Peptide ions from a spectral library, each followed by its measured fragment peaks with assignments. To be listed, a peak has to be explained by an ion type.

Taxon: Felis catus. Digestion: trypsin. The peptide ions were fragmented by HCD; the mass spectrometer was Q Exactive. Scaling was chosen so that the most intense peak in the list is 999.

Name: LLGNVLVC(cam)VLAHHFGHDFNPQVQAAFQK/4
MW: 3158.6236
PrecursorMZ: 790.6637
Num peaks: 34
101.071 54 immonium Q
120.081 137 immonium F
129.103 92 y1-H2O
147.113 94 y1
199.180 999 a2
227.175 300 b2
257.162 60 y2-H2O
258.142 78 y2-NH3
271.140 242 internal-GNV
275.171 66 y2
284.196 73 b3
285.157 84 internal-LGN
325.187 56 internal-PQV
381.213 55 b4-NH3
384.225 165 internal-LGNV
398.240 63 b4
422.242 78 y3
469.315 53 a5
480.279 89 b5-NH3
493.279 60 y4
497.307 74 b5
508.781 193 y9++
564.315 129 y5
675.352 70 y6-NH3
692.367 148 y6
888.443 75 y23+++
935.952 59 y16++
978.496 98 y26+++
1016.546 279 y9
1072.542 82 b19++
1146.066 54 y20++
1226.097 79 y21++
1226.594 145 y21++ M+1
1275.640 85 y22++
Confidence in the match: 99%

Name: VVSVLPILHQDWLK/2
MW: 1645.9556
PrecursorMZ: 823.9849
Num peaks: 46
110.072 25 immonium H
129.102 59 y1-H2O
130.086 70 y1-NH3
147.113 105 y1
159.092 25 immonium W
159.113 107 internal-VS-CO
171.149 433 a2
183.149 73 internal-LP-CO
185.165 49 internal-VL-CO
187.108 188 internal-VS
199.144 395 b2
211.144 69 internal-LP
213.160 71 internal-VL
260.196 59 y2
268.165 667 b3-H2O
282.180 25 internal-SVL-H2O
286.176 369 b3
300.193 142 internal-SVL
324.227 38 internal-LPI
357.250 106 a4
367.234 554 b4-H2O
381.152 21 internal-HQD
385.244 175 b4
399.260 246 internal-VSVL
446.277 63 y3
461.287 39 internal-PILH
470.335 56 a5
480.319 43 b5-H2O
498.329 46 b5
561.302 46 y4
575.323 273 y9++
589.345 68 internal-PILHQ
631.868 113 y10++
672.331 41 y5-NH3
689.359 91 y5
704.374 102 internal-PILHQD
724.911 21 y12++
826.423 220 y6
939.504 147 y7
1052.583 47 y8
1131.624 56 y9-H2O
1132.611 39 y9-NH3
1149.641 999 y9
1262.730 184 y10
1448.823 80 y12
1449.835 85 y12 M+1
Confidence in the match: 99%

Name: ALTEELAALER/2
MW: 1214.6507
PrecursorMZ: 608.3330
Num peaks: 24
102.055 90 immonium E
157.134 999 a2
175.119 377 y1
185.128 560 b2
187.144 66 internal-LT-CO
203.103 245 internal-TE-CO
213.087 100 internal-TE-H2O
215.139 78 internal-LT
231.098 382 internal-TE
268.166 148 b3-H2O
286.177 134 b3
304.162 114 y2
360.141 173 internal-TEE
397.208 68 b4-H2O
417.246 148 y3
488.283 416 y4
507.268 86 y9-H2O++
526.251 92 b5-H2O
559.320 648 y5
599.327 89 parent-H2O++
672.403 559 y6
801.446 700 y7
930.489 371 y8
1031.536 687 y9
Confidence in the match: 99%

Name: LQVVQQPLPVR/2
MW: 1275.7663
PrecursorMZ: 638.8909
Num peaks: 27
101.071 83 immonium Q
171.149 54 internal-VV-CO
175.119 123 y1
197.128 24 internal-PV
199.144 43 internal-VV
200.139 90 internal-QV-CO
214.155 45 a2
225.123 169 b2-NH3
228.134 84 internal-QV
242.150 999 b2
257.125 40 internal-QQ
327.203 65 internal-QVV
341.218 379 b3
354.214 39 y3-NH3
371.240 191 y3
412.293 26 a4
440.286 60 b4
455.258 35 internal-QVVQ
568.345 22 b5
581.378 472 y5
692.413 48 y6-NH3
696.404 27 b6
709.435 189 y6
820.472 54 y7-NH3
837.493 371 y7
936.562 414 y8
1035.631 547 y9
Confidence in the match: 99%